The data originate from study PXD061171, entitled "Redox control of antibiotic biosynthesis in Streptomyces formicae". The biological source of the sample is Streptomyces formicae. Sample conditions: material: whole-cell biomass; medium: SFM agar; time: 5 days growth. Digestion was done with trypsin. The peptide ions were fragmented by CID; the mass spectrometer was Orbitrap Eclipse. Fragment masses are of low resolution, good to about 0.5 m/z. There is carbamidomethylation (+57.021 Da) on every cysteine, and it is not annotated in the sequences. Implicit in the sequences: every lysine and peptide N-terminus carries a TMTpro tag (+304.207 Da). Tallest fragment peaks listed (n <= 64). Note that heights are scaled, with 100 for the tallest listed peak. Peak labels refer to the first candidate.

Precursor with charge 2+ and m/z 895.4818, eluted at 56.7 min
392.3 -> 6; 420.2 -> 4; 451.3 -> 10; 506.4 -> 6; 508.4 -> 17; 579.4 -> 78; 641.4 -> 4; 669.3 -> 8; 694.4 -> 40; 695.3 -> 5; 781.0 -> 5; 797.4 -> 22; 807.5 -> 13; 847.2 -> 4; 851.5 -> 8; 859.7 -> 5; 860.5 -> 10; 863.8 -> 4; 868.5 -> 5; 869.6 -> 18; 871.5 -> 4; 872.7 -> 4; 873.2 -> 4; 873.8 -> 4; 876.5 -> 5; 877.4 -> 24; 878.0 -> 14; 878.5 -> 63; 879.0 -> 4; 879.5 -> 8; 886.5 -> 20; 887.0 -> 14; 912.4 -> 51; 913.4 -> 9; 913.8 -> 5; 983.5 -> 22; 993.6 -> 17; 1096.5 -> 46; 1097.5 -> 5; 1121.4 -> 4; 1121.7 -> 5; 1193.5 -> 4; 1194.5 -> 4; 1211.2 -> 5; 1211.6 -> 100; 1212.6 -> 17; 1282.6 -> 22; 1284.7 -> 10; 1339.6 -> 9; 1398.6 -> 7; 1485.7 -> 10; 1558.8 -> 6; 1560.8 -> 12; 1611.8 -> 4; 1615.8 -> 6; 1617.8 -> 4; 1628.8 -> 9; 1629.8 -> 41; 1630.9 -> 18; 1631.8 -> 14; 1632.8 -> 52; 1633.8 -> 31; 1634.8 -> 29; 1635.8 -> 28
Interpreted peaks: 1211.6 (b8), 579.4 (y3), 878.5 (y6), 912.4 (b5), 1096.5 (b7), 694.4 (y4), 1282.6 (b9), 797.4 (b4), 983.5 (b6), 886.5 (precursor-H2O^2), 993.6 (y7), 1212.6 (b8+i), 508.4 (y2), 807.5 (y5), 860.5 (y6-H2O), 451.3 (y1), 1284.7 (y9), 913.4 (b5+i), 1339.6 (b10), 669.3 (b3), 1398.6 (y10), 506.4 (b2), 392.3 (b1), 695.3 (y4+i), 1121.7 (y8), 1097.5 (b7+i), 1194.5 (b8-NH3), 641.4 (a3), 1193.5 (b8-H2O)
Leading candidate: SNYQDAIDAGK (prob. 0.99)
Modified residues: only the fixed ones; Formula: C65[13C]14H126N16[15N]4O26; Calculated monoisotopic mass: 1788.9503 Da; Intensity explained: 60%; Cleavages seen: 10 of 10; Observed mass: 1788.949 Da; Residues the ladder does not order: none